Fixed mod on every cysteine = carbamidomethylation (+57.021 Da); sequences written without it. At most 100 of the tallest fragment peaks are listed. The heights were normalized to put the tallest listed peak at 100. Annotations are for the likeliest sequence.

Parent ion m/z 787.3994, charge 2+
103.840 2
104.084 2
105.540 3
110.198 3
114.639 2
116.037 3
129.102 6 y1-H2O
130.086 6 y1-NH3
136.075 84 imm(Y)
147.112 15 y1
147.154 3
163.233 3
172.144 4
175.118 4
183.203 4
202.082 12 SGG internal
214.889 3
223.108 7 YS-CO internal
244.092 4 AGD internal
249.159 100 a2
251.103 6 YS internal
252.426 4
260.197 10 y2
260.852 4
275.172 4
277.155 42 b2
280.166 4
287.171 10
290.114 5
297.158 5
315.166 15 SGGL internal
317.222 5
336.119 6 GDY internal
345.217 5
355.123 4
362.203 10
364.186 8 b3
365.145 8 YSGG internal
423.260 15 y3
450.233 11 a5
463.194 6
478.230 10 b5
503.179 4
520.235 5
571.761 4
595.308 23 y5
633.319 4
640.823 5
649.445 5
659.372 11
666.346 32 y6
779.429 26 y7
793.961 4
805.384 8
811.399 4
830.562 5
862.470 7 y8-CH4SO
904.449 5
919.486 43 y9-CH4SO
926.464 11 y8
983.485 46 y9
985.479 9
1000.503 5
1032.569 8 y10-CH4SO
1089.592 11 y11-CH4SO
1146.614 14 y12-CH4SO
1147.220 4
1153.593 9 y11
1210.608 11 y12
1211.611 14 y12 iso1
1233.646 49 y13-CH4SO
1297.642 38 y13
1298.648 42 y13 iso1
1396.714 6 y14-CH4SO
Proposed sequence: IYSGGLGM[Oxidation]LAGDYLK (confidence 0.99)
Modifications: oxidation on M8
Precursor error: -1.0 ppm
Matched intensity: 80%
Bond coverage: 12 of 14
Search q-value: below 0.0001
Neutral mass: 1572.784 Da
Residues whose order the peaks leave open: I1-Y2, G11-D12

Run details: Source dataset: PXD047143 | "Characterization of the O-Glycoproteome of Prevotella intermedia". Organism(s): Prevotella intermedia ATCC 25611 = DSM 20706. The protease used was trypsin. Run on Orbitrap Fusion Lumos.